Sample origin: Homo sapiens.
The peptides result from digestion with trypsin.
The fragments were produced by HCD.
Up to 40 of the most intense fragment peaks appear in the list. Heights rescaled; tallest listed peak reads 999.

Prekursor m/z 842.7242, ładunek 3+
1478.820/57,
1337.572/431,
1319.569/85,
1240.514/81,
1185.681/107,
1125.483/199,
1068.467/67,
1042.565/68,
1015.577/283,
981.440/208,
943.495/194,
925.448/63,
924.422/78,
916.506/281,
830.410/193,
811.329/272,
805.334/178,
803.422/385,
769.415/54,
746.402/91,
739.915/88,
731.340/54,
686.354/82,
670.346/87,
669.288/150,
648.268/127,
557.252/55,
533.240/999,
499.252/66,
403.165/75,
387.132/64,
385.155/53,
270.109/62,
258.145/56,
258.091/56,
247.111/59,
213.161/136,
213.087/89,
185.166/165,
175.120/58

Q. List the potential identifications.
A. VLEC[+57.0215]LASGIVM[+15.9949]PDGSGIYDPC[+57.0215]EK (99%)

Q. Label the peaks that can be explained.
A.
185.166 → a2
213.087 → internal-PD
213.161 → b2
247.111 → internal-VM[+15.9949]
258.091 → internal-PC[+57.0215]
258.145 → y2-H2O
270.109 → internal-PDG
385.155 → internal-LEC[+57.0215]-H2O
387.132 → internal-PC[+57.0215]E
403.165 → internal-LEC[+57.0215]
533.240 → y4
648.268 → y5
669.288 → y12++
686.354 → b6
811.329 → y6
830.410 → b8
924.422 → y7
943.495 → b9
981.440 → y8
1042.565 → b10
1068.467 → y9
1125.483 → y10
1240.514 → y11
1319.569 → y12-H2O
1337.572 → y12

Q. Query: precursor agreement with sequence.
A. Calculated m/z 842.7235 implies an error of +0.8 ppm.

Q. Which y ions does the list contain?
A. y4, y5, y6, y7, y8, y9, y10, y11 and y12.

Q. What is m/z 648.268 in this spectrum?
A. m/z 648.268: y5, the last 5 residues (DPCEK), charge 1+.